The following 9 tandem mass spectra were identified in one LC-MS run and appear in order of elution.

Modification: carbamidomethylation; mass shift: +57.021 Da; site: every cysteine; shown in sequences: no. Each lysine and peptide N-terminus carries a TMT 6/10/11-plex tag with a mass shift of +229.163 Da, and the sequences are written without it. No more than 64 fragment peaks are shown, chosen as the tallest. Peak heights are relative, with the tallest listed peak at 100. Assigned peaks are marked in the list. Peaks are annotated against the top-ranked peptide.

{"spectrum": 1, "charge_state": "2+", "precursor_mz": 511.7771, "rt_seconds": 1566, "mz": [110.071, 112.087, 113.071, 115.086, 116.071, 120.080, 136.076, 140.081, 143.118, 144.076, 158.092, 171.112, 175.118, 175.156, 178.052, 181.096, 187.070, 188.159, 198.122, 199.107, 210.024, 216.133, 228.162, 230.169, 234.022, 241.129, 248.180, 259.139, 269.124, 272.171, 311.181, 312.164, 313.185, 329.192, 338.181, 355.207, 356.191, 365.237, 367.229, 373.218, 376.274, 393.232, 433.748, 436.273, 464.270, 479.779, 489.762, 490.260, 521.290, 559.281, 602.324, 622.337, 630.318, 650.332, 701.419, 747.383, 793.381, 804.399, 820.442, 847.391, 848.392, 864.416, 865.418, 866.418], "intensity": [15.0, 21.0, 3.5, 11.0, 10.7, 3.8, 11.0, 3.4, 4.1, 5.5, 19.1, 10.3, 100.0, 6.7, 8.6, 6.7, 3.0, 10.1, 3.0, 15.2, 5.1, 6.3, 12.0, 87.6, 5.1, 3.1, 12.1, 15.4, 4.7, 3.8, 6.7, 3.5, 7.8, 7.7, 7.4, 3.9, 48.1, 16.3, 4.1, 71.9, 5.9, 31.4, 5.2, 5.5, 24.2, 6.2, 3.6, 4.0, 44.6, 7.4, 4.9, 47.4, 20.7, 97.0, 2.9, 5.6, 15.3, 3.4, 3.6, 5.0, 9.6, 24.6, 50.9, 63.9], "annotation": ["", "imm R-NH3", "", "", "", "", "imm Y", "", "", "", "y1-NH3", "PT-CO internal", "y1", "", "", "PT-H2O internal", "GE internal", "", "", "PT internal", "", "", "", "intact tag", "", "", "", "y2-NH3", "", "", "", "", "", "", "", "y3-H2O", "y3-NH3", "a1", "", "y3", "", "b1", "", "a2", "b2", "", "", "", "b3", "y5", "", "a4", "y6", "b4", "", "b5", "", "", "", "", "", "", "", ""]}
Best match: YAGEPTR
Certainty: 99%

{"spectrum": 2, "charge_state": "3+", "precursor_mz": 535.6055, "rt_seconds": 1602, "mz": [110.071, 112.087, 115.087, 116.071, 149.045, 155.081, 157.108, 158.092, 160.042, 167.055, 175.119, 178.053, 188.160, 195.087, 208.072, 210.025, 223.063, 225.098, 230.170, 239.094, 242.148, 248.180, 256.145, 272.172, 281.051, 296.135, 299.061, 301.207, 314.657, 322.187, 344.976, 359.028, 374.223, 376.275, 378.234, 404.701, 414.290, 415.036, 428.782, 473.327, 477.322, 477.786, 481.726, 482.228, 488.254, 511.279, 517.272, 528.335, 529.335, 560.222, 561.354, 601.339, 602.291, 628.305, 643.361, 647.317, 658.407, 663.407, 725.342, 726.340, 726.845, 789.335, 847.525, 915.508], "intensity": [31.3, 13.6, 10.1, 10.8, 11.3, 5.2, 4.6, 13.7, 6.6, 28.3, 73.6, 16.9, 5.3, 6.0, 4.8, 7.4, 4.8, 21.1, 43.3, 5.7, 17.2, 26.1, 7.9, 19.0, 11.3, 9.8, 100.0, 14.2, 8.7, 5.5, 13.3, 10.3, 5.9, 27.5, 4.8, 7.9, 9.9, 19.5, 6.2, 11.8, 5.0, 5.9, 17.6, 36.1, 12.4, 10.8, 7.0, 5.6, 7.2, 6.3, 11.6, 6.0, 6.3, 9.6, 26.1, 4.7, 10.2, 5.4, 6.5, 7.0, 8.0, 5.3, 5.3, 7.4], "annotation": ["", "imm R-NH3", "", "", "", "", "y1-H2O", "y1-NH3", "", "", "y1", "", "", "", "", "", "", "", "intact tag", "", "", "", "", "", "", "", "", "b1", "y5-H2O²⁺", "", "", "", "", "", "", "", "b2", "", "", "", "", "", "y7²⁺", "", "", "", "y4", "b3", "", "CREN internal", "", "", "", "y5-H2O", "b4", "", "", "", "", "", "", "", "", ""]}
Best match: ALNDCRENVER
Certainty: 99%

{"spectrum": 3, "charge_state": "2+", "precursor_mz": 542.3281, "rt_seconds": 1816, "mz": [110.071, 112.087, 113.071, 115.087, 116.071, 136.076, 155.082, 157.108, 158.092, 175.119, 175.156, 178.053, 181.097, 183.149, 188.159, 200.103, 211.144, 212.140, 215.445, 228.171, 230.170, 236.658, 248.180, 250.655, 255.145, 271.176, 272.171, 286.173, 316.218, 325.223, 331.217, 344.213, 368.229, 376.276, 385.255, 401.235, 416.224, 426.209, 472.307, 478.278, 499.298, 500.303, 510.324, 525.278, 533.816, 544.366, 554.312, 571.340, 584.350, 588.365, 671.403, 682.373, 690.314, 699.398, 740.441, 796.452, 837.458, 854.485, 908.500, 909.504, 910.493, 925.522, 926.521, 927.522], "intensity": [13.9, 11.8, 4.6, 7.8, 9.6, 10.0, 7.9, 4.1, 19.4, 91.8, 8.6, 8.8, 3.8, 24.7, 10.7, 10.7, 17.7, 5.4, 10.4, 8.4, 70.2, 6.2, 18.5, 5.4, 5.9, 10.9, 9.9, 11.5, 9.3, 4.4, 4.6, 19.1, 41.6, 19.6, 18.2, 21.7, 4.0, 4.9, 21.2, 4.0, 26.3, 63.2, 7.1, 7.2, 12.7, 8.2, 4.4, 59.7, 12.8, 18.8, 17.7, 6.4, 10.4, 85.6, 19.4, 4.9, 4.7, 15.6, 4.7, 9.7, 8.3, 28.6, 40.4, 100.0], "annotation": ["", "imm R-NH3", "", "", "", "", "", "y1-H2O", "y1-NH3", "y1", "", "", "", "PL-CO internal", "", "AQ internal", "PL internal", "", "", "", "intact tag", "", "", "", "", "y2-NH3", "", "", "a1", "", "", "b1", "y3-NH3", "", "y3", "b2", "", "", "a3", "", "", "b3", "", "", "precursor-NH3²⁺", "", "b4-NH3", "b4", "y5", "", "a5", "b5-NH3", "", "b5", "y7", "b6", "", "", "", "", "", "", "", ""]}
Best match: NGVAQPLR
Certainty: 99%

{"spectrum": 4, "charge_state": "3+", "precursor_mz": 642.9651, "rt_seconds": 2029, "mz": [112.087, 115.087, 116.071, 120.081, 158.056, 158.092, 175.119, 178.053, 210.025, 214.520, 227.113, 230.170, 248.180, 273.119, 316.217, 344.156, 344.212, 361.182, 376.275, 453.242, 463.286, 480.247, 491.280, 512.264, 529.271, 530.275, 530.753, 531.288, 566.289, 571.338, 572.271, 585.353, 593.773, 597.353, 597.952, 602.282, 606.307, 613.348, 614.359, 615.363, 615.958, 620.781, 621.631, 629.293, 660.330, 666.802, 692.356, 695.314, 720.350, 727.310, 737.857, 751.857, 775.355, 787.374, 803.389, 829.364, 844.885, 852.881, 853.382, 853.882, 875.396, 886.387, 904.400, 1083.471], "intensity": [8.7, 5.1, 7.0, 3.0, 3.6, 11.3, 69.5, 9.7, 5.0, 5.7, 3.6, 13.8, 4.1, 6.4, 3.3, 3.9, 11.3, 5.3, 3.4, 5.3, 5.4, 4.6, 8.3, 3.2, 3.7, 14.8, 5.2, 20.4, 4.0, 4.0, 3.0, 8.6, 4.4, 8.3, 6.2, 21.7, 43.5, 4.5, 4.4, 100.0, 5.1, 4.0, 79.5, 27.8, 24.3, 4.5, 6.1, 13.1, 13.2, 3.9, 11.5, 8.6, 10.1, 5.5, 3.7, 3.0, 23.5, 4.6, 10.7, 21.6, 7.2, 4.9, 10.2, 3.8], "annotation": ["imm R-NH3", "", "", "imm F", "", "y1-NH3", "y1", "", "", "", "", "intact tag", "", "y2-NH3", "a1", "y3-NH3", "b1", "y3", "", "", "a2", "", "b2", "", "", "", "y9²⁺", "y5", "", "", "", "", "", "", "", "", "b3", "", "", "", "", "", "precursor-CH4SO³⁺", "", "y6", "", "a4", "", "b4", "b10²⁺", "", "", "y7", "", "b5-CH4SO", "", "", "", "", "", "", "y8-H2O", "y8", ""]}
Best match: NFDNM(+15.99)REDEGLADR
Certainty: 99%

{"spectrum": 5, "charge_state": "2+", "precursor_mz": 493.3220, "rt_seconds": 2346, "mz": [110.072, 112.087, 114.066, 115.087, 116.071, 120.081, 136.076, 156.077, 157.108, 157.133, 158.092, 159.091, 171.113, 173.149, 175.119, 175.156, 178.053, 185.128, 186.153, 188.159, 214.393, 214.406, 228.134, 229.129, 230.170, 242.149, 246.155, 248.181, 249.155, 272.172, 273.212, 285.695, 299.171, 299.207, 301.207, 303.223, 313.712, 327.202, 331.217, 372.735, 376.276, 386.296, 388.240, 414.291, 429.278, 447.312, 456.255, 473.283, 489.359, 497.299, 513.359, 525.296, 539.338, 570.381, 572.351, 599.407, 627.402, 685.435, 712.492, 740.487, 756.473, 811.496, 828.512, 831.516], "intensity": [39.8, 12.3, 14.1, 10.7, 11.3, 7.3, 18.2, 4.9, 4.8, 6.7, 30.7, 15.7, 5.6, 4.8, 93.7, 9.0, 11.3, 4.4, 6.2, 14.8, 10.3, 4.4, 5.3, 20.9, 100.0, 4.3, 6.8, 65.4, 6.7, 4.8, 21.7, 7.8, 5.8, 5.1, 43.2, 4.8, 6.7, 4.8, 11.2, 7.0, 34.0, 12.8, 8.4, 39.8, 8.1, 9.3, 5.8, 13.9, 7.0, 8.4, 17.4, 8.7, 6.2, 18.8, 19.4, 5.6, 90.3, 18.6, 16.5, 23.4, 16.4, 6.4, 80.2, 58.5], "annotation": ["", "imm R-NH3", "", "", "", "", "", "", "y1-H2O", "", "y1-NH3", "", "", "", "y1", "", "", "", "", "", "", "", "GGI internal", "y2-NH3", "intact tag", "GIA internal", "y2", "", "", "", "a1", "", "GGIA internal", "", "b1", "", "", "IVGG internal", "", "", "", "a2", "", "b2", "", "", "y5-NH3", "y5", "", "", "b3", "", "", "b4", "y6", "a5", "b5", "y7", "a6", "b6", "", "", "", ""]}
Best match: AIVGGIAR
Certainty: 99%

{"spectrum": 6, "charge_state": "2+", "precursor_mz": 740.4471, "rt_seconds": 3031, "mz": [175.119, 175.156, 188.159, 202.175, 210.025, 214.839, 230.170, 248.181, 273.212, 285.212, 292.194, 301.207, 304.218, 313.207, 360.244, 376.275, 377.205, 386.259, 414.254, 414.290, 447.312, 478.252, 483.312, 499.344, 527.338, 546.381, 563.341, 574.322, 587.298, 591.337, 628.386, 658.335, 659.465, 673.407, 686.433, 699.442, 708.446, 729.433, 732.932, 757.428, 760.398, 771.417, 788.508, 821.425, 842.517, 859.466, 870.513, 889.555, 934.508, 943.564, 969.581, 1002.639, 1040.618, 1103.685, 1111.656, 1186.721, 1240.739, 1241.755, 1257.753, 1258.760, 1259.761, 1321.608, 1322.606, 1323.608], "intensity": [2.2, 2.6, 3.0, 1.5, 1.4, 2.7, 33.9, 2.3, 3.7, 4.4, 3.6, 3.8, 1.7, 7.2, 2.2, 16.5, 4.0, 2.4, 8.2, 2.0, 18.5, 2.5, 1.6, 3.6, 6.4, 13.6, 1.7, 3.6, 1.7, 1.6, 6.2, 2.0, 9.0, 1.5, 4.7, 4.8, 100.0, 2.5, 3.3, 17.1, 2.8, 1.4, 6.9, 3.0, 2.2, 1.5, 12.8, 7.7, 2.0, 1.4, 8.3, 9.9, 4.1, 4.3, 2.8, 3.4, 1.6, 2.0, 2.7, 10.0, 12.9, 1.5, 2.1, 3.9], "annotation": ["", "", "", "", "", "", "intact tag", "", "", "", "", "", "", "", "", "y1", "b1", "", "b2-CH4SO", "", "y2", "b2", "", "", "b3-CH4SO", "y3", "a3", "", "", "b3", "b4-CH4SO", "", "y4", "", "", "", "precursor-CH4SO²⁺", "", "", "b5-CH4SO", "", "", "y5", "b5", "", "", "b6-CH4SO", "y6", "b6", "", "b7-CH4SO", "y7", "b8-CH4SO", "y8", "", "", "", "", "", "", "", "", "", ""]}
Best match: M(+15.99)TLTEIVAK
Certainty: 99%

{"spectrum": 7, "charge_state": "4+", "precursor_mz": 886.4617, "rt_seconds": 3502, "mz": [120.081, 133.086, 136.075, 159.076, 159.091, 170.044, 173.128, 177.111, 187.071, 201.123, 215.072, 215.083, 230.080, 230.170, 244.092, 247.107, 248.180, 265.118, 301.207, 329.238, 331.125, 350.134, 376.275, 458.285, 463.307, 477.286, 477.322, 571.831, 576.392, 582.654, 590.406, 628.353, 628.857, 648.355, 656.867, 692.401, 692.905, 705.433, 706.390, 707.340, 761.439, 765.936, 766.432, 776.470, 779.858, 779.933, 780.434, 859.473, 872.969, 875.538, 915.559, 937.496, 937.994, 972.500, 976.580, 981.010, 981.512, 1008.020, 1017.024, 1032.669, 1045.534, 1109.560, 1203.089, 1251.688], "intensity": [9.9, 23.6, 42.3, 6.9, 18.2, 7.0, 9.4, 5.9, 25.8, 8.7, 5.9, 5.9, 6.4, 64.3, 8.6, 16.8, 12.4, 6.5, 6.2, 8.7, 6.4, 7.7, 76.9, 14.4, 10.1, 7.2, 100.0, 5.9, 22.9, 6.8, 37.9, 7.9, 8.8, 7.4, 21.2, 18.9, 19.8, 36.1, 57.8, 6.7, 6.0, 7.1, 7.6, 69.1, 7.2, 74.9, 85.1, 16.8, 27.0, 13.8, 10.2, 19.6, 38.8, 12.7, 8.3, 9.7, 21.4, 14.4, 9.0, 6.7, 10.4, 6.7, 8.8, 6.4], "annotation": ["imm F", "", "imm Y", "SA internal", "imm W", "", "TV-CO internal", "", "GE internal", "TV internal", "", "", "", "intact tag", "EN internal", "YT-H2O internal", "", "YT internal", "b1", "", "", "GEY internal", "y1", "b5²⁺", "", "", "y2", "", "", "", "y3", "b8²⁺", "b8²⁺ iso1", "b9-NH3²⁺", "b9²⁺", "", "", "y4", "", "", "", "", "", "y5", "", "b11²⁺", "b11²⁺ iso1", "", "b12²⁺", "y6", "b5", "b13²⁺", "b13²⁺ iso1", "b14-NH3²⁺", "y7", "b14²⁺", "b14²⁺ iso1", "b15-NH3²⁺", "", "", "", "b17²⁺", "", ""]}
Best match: AAGEKPENGVFWESAGEGEYTVADITK
Certainty: 99%

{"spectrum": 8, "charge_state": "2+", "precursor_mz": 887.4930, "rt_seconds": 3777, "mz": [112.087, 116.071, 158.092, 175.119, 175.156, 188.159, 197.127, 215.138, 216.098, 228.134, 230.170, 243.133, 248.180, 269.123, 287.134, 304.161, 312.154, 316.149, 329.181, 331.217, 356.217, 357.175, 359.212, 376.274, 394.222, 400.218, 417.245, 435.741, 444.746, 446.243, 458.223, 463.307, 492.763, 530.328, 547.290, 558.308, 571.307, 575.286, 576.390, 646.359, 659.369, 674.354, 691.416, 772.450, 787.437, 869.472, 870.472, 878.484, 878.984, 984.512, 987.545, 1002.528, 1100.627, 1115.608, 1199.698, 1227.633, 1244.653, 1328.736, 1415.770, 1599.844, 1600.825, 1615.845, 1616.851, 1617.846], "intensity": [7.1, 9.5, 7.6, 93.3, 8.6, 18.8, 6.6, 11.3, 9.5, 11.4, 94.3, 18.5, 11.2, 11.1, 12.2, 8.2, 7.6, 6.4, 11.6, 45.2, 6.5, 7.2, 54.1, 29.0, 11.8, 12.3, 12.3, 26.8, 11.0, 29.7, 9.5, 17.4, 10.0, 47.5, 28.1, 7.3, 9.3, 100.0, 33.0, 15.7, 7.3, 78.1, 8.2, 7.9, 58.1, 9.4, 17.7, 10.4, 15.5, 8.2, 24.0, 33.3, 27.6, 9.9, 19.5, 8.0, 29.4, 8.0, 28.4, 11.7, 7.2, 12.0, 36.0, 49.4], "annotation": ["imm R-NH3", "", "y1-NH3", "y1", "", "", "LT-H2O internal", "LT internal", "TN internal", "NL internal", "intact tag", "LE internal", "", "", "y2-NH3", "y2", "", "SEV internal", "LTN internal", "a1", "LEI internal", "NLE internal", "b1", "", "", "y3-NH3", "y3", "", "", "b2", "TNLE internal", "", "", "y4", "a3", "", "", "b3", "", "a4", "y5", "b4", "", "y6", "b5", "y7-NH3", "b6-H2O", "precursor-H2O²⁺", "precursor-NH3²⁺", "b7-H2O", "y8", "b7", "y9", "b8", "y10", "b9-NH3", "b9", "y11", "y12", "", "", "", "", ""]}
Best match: ESEVLTNLEILER
Certainty: 99%

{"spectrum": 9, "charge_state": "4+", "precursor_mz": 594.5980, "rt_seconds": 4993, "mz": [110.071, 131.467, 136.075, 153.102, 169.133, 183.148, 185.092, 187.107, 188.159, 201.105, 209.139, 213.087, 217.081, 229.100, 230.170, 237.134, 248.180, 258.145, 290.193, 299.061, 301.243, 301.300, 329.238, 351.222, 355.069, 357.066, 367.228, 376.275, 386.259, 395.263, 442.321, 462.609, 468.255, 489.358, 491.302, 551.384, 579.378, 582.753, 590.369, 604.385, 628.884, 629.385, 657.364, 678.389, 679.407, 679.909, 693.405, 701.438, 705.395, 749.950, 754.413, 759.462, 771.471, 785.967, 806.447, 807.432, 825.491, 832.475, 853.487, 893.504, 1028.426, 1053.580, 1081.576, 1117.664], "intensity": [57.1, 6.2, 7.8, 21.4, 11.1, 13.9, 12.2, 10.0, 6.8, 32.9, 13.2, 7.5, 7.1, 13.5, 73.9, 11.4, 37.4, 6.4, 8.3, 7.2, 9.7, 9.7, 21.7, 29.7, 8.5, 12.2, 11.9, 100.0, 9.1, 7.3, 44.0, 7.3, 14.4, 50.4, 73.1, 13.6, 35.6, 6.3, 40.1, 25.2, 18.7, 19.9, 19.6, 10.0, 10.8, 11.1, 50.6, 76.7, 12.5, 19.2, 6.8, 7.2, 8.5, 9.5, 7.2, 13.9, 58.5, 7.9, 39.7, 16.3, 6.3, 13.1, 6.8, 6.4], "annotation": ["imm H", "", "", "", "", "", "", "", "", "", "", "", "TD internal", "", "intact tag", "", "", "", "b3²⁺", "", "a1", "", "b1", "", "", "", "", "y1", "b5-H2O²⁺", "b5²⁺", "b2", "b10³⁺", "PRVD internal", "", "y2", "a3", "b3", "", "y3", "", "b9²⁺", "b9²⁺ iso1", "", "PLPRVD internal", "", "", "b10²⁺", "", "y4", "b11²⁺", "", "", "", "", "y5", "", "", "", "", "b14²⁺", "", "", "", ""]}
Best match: VLHPLPRVDEIATDVDK
Certainty: 99%

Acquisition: The protein sample was treated with trypsin for digestion.